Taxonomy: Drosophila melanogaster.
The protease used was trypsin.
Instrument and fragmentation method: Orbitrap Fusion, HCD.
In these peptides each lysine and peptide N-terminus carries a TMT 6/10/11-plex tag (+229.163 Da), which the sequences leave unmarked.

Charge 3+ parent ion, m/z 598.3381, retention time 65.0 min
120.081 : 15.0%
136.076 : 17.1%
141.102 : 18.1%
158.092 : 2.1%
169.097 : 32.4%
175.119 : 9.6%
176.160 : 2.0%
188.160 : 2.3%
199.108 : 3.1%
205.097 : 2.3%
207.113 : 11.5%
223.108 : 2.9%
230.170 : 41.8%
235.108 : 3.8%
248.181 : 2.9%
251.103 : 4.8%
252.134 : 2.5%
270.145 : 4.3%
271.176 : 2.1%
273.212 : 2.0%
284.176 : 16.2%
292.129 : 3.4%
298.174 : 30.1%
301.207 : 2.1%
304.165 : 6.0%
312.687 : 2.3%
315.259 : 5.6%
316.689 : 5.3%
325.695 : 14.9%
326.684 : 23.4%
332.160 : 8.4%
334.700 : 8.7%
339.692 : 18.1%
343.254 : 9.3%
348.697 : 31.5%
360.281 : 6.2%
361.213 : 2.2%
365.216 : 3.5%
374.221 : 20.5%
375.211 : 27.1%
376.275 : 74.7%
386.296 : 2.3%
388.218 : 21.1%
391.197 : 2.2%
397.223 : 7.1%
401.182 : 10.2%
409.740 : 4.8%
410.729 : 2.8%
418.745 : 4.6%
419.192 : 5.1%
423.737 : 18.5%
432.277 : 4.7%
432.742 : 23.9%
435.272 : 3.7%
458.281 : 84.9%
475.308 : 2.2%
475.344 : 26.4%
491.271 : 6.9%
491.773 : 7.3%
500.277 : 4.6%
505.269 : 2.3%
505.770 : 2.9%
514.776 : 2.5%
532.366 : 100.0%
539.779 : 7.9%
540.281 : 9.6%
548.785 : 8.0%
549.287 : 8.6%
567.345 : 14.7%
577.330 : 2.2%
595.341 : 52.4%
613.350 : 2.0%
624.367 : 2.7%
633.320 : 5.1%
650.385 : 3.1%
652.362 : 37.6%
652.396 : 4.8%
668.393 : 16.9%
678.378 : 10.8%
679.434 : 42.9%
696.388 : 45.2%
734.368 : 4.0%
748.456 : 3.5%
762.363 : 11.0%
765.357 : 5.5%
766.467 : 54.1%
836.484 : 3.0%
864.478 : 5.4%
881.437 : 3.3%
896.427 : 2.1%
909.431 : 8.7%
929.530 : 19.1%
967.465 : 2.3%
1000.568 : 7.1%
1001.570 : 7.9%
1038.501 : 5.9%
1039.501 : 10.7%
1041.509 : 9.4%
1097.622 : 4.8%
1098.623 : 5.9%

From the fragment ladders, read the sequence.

A neutral mass of 1791.992 Da follows from the precursor at m/z 598.3381 with charge 3+.

y ions in order from the C-terminus, measured from water plus a proton (19.018):
y1 376.275: +357.257 = K(+229.16)
y2 475.344: +99.069 = V
y3 532.366: +57.022 = G
y4 679.434: +147.068 = F
y5 766.467: +87.033 = S
y6 929.530: +163.063 = Y
y7 1000.568: +71.038 = A
y8 1097.622: +97.054 = P
Subtracting the last y ion from MH+: 695.38 = an open gap

b series, N-terminal residue first, counted from a proton (1.007):
b1 343.254: +342.247 = L/I with the terminal +229.16
b2 458.281: +115.027 = D
b3 595.341: +137.060 = H
b4 696.388: +101.047 = T
b6 864.478: +168.090 = maybe A + P; order not shown

Assigned peptide LDHTPAYSFGVK, theoretical mass 1791.993 Da. The mass differences alone cannot distinguish L from I.

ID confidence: 99%
Peak identities: y1+ (376.275), y2+ (475.344), y3+ (532.366), y4+ (679.434), y5+ (766.467), y6+ (929.530), y7+ (1000.568), y8+ (1097.622), b1+ (343.254), b2+ (458.281), b3+ (595.341), b3++ (298.174), b4+ (696.388), b4++ (348.697), b5++ (397.223), b6+ (864.478), b6++ (432.742), y5-H2O+ (748.456), b3-H2O+ (577.330), b4-H2O+ (678.378), b4-H2O++ (339.692), b5-H2O++ (388.218), b6-H2O++ (423.737), b7-H2O++ (505.269), b8-H2O++ (548.785), a1+ (315.259), a3+ (567.345), a4+ (668.393), a6+ (836.484), int. PA-CO (141.102), int. PA (169.097), int. TP (199.108), int. FG (205.097), int. AY-CO (207.113), int. YS-CO (223.108), int. AY (235.108), int. YS (251.103), int. TPA-H2O (252.134), int. TPA (270.145), int. SFG (292.129), int. FGV (304.165), int. PAY (332.160), int. SFGV (391.197), int. PAYS (419.192), Imm-F (120.081), Imm-Y (136.076), cleaved tag (230.170), b8-H2O++ isotope (549.287), y7+ isotope (1001.570), y8+ isotope (1098.623)